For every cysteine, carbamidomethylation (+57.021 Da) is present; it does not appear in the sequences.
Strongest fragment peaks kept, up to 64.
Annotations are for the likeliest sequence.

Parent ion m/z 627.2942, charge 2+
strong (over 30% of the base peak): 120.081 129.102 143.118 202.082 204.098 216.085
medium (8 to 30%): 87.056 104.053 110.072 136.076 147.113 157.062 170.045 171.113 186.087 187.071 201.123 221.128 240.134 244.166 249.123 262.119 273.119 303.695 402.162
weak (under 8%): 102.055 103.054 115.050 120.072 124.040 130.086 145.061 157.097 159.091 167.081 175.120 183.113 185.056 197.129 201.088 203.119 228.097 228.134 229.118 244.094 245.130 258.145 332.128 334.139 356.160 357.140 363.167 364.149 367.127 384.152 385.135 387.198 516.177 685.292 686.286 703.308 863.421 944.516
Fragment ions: 204.098: y2; 202.082: b2; 273.119: b3; 402.162: b4; 703.308: b7; 186.087: y2-H2O; 187.071: y2-NH3; 334.139: y3-NH3; 185.056: b2-NH3; 384.152: b4-H2O; 385.135: b4-NH3; 516.177: b5-NH3; 685.292: b7-H2O; 686.286: b7-NH3; 240.134: internal GVT-H2O; 258.145: internal GVT; 332.128: internal AEM; 363.167: internal TFN; 87.056: immonium N; 102.055: immonium E; 104.053: immonium M; 120.081: immonium F
Matches:
1. SNAEMLGVTFNA	very likely, 90%
Mods: none
Calculated monoisotopic mass: 1252.5758 Da
Precursor error: -1.5 ppm
Share of listed intensity explained: 46%
Backbone bonds with an ion: 5 of 11
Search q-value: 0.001
Source protein: Acetolactate synthase (IGS65_006660, A0AAX1K113)
Location: 556-567
Organism: Streptococcus mutans
Residues the ladder does not order: S1-N2, M5-G7, V8-F10, N11-A12

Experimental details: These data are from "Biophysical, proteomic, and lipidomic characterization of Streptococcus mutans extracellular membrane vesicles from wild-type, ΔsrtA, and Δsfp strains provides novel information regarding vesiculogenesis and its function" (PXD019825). The analysed material came from Streptococcus mutans serotype C. The sample: material: cytoplasmic membrane; medium: Terleckyj defined medium; genotype: srtA deletion. The protease used was trypsin. Note that the instrument was Q Exactive HF.